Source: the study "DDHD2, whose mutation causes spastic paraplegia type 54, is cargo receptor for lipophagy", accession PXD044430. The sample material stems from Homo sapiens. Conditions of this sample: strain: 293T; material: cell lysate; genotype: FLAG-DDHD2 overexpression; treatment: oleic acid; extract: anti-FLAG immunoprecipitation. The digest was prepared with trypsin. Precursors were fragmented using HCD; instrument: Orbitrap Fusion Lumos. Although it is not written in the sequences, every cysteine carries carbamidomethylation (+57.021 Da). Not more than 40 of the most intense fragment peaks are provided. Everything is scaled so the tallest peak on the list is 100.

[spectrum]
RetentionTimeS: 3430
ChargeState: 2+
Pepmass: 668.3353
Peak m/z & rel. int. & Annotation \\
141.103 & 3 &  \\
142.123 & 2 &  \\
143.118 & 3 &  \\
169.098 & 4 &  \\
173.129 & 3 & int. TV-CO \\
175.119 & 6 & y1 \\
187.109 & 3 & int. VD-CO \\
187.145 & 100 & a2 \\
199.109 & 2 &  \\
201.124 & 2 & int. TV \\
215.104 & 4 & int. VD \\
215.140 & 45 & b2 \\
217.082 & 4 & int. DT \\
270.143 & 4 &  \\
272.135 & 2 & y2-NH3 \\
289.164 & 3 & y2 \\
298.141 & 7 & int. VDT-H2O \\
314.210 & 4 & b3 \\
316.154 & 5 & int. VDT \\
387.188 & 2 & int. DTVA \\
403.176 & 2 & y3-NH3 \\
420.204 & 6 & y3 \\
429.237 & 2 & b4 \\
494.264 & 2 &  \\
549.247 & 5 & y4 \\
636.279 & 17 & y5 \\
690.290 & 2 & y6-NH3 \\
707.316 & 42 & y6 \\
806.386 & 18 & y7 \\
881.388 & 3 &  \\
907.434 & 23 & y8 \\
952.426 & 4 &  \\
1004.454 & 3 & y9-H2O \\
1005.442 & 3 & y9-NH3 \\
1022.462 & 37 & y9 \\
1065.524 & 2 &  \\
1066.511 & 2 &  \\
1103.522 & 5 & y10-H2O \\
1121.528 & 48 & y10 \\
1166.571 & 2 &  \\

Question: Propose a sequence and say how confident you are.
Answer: TIVDTVASEMNR
Assignment confidence: 99%

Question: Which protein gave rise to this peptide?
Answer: Triacylglycerol hydrolase DDHD2 (DDHD2, O94830), residues 318 to 329.

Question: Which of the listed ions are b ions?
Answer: b2, b3 and b4.